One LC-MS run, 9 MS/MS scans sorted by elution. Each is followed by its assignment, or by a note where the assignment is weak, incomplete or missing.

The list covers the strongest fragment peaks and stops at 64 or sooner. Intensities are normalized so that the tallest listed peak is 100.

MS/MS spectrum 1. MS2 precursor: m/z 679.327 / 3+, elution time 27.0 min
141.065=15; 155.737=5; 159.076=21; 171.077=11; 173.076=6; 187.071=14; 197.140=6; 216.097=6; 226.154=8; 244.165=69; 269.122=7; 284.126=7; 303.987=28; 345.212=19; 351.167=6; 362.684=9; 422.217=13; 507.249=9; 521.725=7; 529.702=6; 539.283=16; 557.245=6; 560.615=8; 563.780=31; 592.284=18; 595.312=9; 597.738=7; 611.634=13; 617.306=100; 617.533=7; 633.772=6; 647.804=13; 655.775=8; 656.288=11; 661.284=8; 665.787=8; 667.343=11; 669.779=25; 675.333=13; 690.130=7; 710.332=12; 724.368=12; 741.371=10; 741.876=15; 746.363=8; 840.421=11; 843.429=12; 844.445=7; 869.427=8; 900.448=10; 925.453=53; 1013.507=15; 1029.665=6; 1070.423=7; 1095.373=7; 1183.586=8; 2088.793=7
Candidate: GEP(ox)GPTGIQGP(ox)P(ox)GPAGEEGKR, probability 40% / none of these, probability 60%
Fragment assignments: 617.306 (y19+++); 925.453 (y19++); 563.780 (y11++); 159.076 (a2+); 592.284 (y12++); 539.283 (internal P(ox)GPTGI); 741.876 (y15++ iso1); 1013.507 (y10+); 187.071 (b2+); 422.217 (y8++); 647.804 (y13-NH3++); 675.333 (y6+); 843.429 (y8+); 840.421 (y17++); 900.448 (y9+); 741.371 (y15++); 507.249 (y10++); 1183.586 (y12+)

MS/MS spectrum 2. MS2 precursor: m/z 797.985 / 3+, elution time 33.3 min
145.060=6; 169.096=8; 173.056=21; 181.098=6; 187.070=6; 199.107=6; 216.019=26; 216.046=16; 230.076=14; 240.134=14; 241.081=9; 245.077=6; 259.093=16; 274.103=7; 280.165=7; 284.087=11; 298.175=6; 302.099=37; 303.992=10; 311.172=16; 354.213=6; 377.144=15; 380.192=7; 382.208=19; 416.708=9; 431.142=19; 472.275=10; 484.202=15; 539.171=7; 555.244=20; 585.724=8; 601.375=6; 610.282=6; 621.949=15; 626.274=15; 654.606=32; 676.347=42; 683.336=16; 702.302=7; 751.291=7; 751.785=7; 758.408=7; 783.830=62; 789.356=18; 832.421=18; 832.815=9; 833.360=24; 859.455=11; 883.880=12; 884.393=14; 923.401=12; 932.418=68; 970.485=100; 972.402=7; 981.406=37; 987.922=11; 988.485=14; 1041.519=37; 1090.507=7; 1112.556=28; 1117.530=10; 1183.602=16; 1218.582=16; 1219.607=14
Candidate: DGEEPTVYS(ph)DEEEPKDESTR, probability 98%
Modifications: phosphorylation on S9
Chemical formula: C94H143N24O47P
Organism: Bos taurus
Fragment assignments: 932.418 (y16-H3PO4++); 783.830 (y13-H3PO4++); 981.406 (y16++); 302.099 (b3+); 833.360 (y14-H3PO4++); 173.056 (b2+); 431.142 (b4+); 832.421 (y7+); 883.880 (y15-H3PO4++); 284.087 (b3-H2O+); 416.708 (y7++); 832.815 (y13++); 274.103 (a3+); 972.402 (y16-H2O++); 702.302 (y12-H3PO4++); 1090.507 (y9+); 280.165 (internal PTV-H2O); 751.291 (y12++); 610.282 (y10++); 145.060 (a2+); 298.175 (internal PTV)

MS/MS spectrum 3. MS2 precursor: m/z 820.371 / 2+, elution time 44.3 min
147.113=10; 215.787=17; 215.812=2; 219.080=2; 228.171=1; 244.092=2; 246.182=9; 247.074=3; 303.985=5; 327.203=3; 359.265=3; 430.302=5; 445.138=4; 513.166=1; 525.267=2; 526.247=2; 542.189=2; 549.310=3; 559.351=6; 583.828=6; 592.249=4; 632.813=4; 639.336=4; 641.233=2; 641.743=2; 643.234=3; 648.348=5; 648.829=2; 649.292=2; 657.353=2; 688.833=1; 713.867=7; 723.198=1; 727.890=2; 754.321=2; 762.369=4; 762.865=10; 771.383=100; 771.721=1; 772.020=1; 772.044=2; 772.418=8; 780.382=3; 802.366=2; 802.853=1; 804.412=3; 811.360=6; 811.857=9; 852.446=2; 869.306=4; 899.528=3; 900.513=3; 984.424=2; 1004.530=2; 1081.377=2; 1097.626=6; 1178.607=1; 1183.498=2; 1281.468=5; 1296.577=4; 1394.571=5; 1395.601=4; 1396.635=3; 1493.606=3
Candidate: DMES(ph)PTKPDEALVK, probability 99%
Modifications: phosphorylation on S4
Chemical formula: C66H111N16O28PS
Organism: Bos taurus
Fragment assignments: 771.383 (p-H3PO4++); 762.865 (y13++); 147.113 (y1+); 811.857 (p-NH3++); 246.182 (y2+); 713.867 (y13-H3PO4++); 583.828 (y11-H3PO4++); 559.351 (y5+); 1097.626 (y10+); 811.360 (p-H2O++); 1394.571 (b12+); 648.348 (y12-H3PO4++); 1281.468 (b11+); 430.302 (y4+); 1296.577 (b12-H3PO4+); 592.249 (b11-H3PO4++); 445.138 (b4-H3PO4+); 869.306 (b7+); 632.813 (y11++); 247.074 (b2+); 359.265 (y3+); 549.310 (y10++); 899.528 (y8+); 643.234 (b6-H3PO4+); 327.203 (internal PTK); 1493.606 (b13+); 1183.498 (b11-H3PO4+); 657.353 (y6-NH3+); 219.080 (a2+); 542.189 (b5-H3PO4+); 1081.377 (b9+); 641.233 (b11++); 526.247 (internal PDEAL); 723.198 (b6-H2O+); 228.171 (y2-H2O+); 688.833 (y12-NH3++)

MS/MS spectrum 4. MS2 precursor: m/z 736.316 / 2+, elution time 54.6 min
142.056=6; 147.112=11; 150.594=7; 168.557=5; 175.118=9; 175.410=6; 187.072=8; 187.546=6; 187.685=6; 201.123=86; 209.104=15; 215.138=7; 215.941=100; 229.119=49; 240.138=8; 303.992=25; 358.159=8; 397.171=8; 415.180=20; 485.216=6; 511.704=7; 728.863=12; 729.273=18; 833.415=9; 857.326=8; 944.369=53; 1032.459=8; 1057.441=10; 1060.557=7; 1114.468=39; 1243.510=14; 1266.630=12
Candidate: DLEGLSQ(deam)C(cam)YEEK, probability 25% / none of these, probability 75%
Fragment assignments: 201.123 (a2+); 944.369 (y7+); 229.119 (b2+); 1114.468 (y9+); 415.180 (b4+); 1243.510 (y10+); 147.112 (y1+); 1057.441 (y8+); 857.326 (y6+); 187.072 (internal EG); 397.171 (b4-H2O+); 358.159 (b3+)

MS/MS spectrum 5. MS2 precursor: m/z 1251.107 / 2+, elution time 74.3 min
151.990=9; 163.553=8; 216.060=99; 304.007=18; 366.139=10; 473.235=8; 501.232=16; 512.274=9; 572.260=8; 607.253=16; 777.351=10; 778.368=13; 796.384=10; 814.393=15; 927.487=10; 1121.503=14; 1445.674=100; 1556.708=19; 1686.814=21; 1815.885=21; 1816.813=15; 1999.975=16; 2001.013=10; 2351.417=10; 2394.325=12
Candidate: TQDGVALEIQPLNSQEGIDSEEK picked at isotope +1, probability 90%
Modifications: none
Chemical formula: C104H170N28O43
Organism: Bos taurus
Fragment assignments: 1445.674 (y13+); 1686.814 (y15+); 1815.885 (y16+); 1556.708 (y14-NH3+); 607.253 (y5+); 1999.975 (y18+); 501.232 (b5+); 814.393 (b8+); 1121.503 (y10+); 778.368 (y14-H2O++); 777.351 (y7+); 796.384 (b8-H2O+); 927.487 (b9+); 572.260 (b6+); 473.235 (a5+)

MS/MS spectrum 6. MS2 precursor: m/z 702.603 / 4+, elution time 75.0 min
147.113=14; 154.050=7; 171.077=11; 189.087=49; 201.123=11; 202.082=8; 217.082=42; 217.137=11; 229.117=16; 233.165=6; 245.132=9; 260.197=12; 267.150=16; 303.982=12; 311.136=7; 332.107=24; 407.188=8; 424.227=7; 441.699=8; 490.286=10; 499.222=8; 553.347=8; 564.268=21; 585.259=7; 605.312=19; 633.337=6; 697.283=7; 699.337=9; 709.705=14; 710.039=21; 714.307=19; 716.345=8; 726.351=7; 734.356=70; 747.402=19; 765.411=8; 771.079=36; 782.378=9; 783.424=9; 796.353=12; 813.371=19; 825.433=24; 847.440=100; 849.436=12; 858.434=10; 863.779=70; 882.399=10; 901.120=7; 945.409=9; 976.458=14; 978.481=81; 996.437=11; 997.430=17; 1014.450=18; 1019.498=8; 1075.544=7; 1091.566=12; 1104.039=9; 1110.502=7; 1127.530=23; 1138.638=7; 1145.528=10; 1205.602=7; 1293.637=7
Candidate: SEDYALPSYVDRRDYPLPDVAHVK picked at isotope +2, probability 75% / none of these, probability 25%
Fragment assignments: 863.779 (y22+++); 189.087 (a2+); 217.082 (b2+); 771.079 (y20+++); 332.107 (b3+); 825.433 (y21+++); 710.039 (y18+++ iso1); 747.402 (y19+++); 147.113 (y1+); 709.705 (y18+++); 783.424 (y13++); 553.347 (y5+); 1138.638 (y10+)

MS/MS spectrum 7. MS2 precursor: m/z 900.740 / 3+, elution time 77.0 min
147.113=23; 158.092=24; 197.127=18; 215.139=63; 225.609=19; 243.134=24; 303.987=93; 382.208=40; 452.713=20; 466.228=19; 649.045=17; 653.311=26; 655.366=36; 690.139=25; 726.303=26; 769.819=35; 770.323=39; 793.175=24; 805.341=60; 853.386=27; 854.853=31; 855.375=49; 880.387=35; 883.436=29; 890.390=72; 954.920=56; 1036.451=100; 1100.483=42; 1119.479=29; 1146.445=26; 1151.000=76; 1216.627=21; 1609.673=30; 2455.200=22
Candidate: EIRTQYEAVASSNMHEAEEWYR picked at isotope +1, probability 65% / EIRTQ(deam)YEAVASSNMHEAEEWYR, probability 25%
The extra dalton could be deamidation or an isotope peak.
Organism: Bos taurus
Fragment assignments (top candidate): 1036.451 (y17++); 1151.000 (y19++); 890.390 (y15++); 215.139 (a2+); 805.341 (y13++); 954.920 (y16++); 1100.483 (y18++); 382.208 (b3-NH3+); 770.323 (y12++ iso1); 769.819 (y12++); 1609.673 (y13+); 1119.479 (y8+); 853.386 (y6+); 653.311 (y4+); 726.303 (y11++); 243.134 (b2+); 158.092 (y1-NH3+)

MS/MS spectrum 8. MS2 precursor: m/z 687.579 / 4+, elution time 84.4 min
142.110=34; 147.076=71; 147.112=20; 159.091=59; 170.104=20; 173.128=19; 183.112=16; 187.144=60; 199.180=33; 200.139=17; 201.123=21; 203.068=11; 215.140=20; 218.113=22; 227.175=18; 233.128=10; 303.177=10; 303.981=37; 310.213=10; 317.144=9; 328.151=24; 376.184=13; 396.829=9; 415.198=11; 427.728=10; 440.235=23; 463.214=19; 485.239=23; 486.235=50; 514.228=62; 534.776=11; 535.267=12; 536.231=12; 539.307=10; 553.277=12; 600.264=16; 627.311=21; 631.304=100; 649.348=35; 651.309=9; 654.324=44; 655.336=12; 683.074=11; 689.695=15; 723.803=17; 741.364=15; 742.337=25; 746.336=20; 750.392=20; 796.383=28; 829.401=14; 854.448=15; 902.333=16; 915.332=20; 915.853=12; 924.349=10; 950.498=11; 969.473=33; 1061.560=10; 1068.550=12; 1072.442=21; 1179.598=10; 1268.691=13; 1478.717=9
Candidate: QVFDSLHM(ox)DPYDLTVDSLDVHAGR picked at isotope +1, probability 85% / none of these, probability 15%
Modifications: oxidation on M8
Chemical formula: C119H180N32O41S
Organism: Bos taurus
Fragment assignments: 654.324 (y6+); 969.473 (y9+); 485.239 (y9++); 440.235 (y4+); 1072.442 (b9-NH3+); 750.392 (y7-NH3+); 200.139 (a2+); 723.803 (b12-H2O++); 854.448 (y8+); 829.401 (y15++); 553.277 (y15+++); 1068.550 (y10+); 536.231 (b9-H2O++); 683.074 (p-NH3++++); 534.776 (y10++); 539.307 (y5+); 303.177 (y3+); 427.728 (y8++)

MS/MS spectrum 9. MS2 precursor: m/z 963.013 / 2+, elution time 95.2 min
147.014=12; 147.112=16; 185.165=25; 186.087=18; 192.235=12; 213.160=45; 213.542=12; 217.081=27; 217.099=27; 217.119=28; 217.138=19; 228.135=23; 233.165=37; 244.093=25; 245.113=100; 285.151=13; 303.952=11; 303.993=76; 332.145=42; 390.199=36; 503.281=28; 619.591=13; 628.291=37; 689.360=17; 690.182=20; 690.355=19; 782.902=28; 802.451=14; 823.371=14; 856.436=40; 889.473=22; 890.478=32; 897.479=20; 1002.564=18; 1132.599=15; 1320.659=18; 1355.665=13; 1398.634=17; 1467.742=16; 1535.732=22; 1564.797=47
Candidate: LVFPLEDNVRLPAQSPE picked at isotope +1, probability 90%
Modifications: none
Chemical formula: C87H138N22O27
Organism: Bos taurus
Fragment assignments: 245.113 (y2+); 1564.797 (y14+); 213.160 (b2+); 332.145 (y3+); 856.436 (y15++); 628.291 (y6+); 782.902 (y14++); 185.165 (a2+); 897.479 (y8+); 1467.742 (y13+)

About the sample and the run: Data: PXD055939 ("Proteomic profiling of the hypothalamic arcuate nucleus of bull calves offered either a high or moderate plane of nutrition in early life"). The biological source of the sample is Bos taurus. Tissue homogenised with beads, protein extracted and digested with the PreOmics iST kit; peptides in 3% acetonitrile/0.1% formic acid analysed by label-free nanoLC-MS/MS on an M-Class UPLC coupled to a Q Exactive HF-X; MaxQuant/Andromeda search. The sample: material: hypothalamic arcuate nucleus. The sample was digested using trypsin. Fragmentation method: HCD.